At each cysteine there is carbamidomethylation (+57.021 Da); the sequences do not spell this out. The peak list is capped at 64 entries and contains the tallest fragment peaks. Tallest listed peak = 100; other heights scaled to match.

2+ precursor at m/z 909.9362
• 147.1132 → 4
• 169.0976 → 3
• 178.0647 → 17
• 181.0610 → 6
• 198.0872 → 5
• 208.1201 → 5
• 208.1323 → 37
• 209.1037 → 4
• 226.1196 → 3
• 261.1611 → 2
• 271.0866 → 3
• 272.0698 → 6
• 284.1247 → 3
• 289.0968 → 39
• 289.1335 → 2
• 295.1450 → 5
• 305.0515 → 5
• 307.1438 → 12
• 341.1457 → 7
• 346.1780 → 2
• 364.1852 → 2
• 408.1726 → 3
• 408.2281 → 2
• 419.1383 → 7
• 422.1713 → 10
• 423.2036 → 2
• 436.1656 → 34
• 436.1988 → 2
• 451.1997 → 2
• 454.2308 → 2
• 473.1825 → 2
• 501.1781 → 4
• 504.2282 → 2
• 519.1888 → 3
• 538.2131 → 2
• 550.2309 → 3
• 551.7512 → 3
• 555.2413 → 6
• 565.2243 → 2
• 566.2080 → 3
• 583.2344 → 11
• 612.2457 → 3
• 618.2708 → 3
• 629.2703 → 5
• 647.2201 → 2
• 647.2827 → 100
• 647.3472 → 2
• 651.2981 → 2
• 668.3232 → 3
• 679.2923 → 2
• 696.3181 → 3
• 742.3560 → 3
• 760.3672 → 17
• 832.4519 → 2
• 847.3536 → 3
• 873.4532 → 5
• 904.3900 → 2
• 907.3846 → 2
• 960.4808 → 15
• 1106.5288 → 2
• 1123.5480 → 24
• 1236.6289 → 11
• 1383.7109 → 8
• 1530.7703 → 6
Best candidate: CQFFIYSLLPQDCK (very high, 99%)
Mods: only the fixed ones | Theoretical neutral mass: 1817.8481 Da | Error: +5.4 ppm | Explained intensity: 76% | Cleavages seen: 12 of 13 | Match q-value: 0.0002 | Taxon: Mus musculus | Order not fixed by the main ion series: C1-Q2
Ion assignments:
• 147.1132 → 4 y1+
• 169.0976 → 3 ?
• 178.0647 → 17 ?
• 181.0610 → 6 ?
• 198.0872 → 5 ?
• 208.1201 → 5 ?
• 208.1323 → 37 ?
• 209.1037 → 4 ?
• 226.1196 → 3 int PQ
• 261.1611 → 2 int FI
• 271.0866 → 3 b2-H2O+
• 272.0698 → 6 b2-NH3+
• 284.1247 → 3 ?
• 289.0968 → 39 b2+
• 289.1335 → 2 y2-H2O+
• 295.1450 → 5 int FF
• 305.0515 → 5 ?
• 307.1438 → 12 y2+
• 341.1457 → 7 int PQD
• 346.1780 → 2 int IYS-H2O
• 364.1852 → 2 int IYS
• 408.1726 → 3 a3+
• 408.2281 → 2 int FFI
• 419.1383 → 7 b3-NH3+
• 422.1713 → 10 y3+
• 423.2036 → 2 int QFF
• 436.1656 → 34 b3+
• 436.1988 → 2 ?
• 451.1997 → 2 ?
• 454.2308 → 2 int LPQD
• 473.1825 → 2 ?
• 501.1781 → 4 int PQDC
• 504.2282 → 2 ?
• 519.1888 → 3 ?
• 538.2131 → 2 ?
• 550.2309 → 3 y4+
• 551.7512 → 3 ?
• 555.2413 → 6 a4+
• 565.2243 → 2 b4-H2O+
• 566.2080 → 3 b4-NH3+
• 583.2344 → 11 b4+
• 612.2457 → 3 ?
• 618.2708 → 3 ?
• 629.2703 → 5 y5-H2O+
• 647.2201 → 2 ?
• 647.2827 → 100 y5+
• 647.3472 → 2 ?
• 651.2981 → 2 ?
• 668.3232 → 3 a5+
• 679.2923 → 2 b5-NH3+
• 696.3181 → 3 b5+
• 742.3560 → 3 y6-H2O+
• 760.3672 → 17 y6+
• 832.4519 → 2 ?
• 847.3536 → 3 ?
• 873.4532 → 5 y7+
• 904.3900 → 2 ?
• 907.3846 → 2 ?
• 960.4808 → 15 y8+
• 1106.5288 → 2 y9-NH3+
• 1123.5480 → 24 y9+
• 1236.6289 → 11 y10+
• 1383.7109 → 8 y11+
• 1530.7703 → 6 y12+

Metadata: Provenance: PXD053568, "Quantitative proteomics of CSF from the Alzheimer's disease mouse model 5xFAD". Origin (species): Mus musculus. Conditions of this sample: material: cerebrospinal fluid. enzyme=trypsin. Fragmentation by HCD; spectra measured on Q Exactive HF.